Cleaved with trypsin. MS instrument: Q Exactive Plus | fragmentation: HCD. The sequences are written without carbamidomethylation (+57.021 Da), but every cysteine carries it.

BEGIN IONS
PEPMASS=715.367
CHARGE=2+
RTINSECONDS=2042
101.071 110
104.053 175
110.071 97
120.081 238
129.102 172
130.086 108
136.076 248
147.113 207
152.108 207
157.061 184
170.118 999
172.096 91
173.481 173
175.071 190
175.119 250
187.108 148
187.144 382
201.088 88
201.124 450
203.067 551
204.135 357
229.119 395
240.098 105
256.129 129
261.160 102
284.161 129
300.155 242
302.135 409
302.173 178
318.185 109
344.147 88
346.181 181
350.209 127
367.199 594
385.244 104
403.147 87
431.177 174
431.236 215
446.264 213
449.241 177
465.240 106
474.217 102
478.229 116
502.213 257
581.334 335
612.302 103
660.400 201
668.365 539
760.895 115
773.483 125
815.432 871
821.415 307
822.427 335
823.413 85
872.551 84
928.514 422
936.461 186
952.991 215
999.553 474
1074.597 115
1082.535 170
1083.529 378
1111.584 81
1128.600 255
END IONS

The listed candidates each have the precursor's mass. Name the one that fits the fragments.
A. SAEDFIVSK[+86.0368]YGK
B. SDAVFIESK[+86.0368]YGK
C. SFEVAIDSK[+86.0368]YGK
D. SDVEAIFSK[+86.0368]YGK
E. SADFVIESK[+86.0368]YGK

Candidate D. Matched b and y ions stand at 6 for A, 6 for B, 5 for C, 13 for D and 5 for E.

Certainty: very likely
Annotation: 147.113 is y(1) +K; 204.135 is y(2) +G; 367.199 is y(3) +Y; 581.334 is y(4) +K[+86.0368]; 668.365 is y(5) +S; 815.432 is y(6) +F; 928.514 is y(7) +I; 999.553 is y(8) +A; 1128.600 is y(9) +E; 203.067 is b(2) +SD; 302.135 is b(3) +V; 431.177 is b(4) +E; 502.213 is b(5) +A; 129.102 is y(1)-H2O; 130.086 is y(1)-NH3; 187.108 is y(2)-NH3; 175.071 is a(2); 201.088 is EA internal; 201.124 is VE-CO internal; 229.119 is VE internal; 261.160 is IF internal; 284.161 is SK[+86.0368]-H2O internal; 300.155 is VEA internal; 302.173 is SK[+86.0368] internal; 344.147 is DVE internal; 449.241 is FSK[+86.0368] internal; 612.302 is FSK[+86.0368]Y internal; 120.081 is F immonium; 136.076 is Y immonium